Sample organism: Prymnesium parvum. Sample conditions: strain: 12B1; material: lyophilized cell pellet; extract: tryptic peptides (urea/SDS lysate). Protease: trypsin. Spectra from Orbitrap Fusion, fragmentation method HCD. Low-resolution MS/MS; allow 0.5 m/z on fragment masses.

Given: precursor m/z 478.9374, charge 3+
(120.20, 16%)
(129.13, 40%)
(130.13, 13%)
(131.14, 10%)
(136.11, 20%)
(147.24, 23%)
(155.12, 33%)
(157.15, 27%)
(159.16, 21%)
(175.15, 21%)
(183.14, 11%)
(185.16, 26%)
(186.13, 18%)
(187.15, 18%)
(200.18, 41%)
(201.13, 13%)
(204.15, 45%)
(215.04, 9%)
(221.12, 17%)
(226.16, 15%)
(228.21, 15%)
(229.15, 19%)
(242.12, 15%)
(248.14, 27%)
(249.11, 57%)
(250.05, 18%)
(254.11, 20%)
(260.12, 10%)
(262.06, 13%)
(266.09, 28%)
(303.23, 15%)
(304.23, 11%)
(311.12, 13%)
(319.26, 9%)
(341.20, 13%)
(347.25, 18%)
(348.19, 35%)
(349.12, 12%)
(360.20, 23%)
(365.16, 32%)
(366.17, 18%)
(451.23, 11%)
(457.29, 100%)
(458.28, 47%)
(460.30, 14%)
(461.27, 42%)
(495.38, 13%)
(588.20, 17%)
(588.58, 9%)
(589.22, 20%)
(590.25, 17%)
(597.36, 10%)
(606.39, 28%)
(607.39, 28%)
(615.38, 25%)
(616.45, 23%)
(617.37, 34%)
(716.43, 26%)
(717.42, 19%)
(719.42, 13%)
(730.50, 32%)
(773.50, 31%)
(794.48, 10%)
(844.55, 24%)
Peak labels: 147.24 = y1 +K | 204.15 = y2 +G | 303.23 = y3 +V | 360.20 = y4 +G | 457.29 = y5 +P | 229.15 = y5^2+ | 615.38 = y7 +GT | 716.43 = y8 +T | 266.09 = b2 +QH | 365.16 = b3 +V | 183.14 = b3^2+ | 606.39 = b5 +LQ | 719.42 = b6 +L | 129.13 = y1-H2O | 248.14 = b2-H2O | 249.11 = b2-NH3 | 348.19 = b3-NH3 | 460.30 = b4-H2O | 461.27 = b4-NH3
Best hit: QHVLQLTGTPGVGK
Certainty: very high, 99%
Mods: none
Elemental formula: C63H107N19O19
Precursor error: -6.0 ppm
Cleavages seen: 10 of 13
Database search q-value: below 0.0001
Neutral mass: 1433.790 Da